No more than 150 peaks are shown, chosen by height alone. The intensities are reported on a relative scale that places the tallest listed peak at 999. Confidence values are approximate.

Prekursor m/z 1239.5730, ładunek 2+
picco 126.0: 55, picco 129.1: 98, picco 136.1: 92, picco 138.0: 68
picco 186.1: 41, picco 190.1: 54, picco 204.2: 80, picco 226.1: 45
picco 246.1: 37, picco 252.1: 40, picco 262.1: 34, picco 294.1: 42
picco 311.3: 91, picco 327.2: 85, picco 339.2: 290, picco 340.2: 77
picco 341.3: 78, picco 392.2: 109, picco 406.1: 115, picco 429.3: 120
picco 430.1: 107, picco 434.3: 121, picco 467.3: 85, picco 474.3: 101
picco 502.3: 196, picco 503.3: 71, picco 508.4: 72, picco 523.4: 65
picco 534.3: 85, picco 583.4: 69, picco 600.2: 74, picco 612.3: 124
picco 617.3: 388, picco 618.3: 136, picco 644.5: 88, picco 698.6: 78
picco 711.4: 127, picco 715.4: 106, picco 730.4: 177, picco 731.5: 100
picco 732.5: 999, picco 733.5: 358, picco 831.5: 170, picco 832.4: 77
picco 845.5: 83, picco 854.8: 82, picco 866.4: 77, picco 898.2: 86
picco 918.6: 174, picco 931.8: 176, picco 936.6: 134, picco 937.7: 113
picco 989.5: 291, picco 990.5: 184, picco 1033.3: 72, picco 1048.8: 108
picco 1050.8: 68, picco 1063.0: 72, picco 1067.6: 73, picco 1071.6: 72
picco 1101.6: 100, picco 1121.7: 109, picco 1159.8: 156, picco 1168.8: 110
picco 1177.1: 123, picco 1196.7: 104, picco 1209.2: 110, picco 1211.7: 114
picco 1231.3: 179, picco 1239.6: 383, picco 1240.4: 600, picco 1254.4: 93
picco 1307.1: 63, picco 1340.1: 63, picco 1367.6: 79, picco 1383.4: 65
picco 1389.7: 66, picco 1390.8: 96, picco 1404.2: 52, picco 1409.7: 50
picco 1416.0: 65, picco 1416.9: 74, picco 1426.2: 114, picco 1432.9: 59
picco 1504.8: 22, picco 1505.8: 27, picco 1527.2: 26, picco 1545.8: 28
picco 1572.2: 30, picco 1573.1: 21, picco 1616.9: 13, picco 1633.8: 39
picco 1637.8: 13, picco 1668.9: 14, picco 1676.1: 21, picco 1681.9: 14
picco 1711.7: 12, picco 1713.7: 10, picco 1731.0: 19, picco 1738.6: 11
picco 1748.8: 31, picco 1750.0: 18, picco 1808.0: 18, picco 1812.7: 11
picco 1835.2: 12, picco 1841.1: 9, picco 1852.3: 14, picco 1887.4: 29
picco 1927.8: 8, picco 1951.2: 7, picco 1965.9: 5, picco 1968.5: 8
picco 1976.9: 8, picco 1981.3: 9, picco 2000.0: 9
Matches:
  [Gln->pyro-Glu]-QNLYDLDEDDDGIASVPTKQMK (confident)
Monoisotopic mass: 2477.1268 Da | Species: Homo sapiens | Neutral mass: 2477.131 Da | Stretches of unproven order: Q1-N2, G12-I13, P17-T18, K19-K22
Fragment ions: 534.3 is y4 | 732.5 is y6 | 831.5 is y7 | 918.6 is y8 | 989.5 is y9 | 1159.8 is y11 | 1389.7 is y13 | 1504.8 is y14 | 1633.8 is y15 | 1748.8 is y16 | 931.8 is y17²⁺ | 226.1 is b2 | 339.2 is b3 | 502.3 is b4 | 617.3 is b5 | 730.4 is b6 | 845.5 is b7 | 129.1 is y1-H2O | 715.4 is y6-NH3 | 600.2 is b5-NH3 | 1071.6 is b9-H2O | 311.3 is a3 | 474.3 is a4 | 136.1 is imm Y | 503.3 is b4 isotope | 731.5 is b6 isotope | 733.5 is y6 isotope | 832.4 is y7 isotope | 990.5 is y9 isotope | 1750.0 is y16 isotope

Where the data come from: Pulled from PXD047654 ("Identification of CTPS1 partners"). Derived from Homo sapiens. Sample conditions: strain: HEK293T; material: cells; extract: GFP-Trap immunoprecipitate, on-bead tryptic digest. The protease here was trypsin. The instrument in this experiment was Orbitrap Fusion; ions were fragmented by HCD. Expect fragment mass errors of up to 0.5 m/z.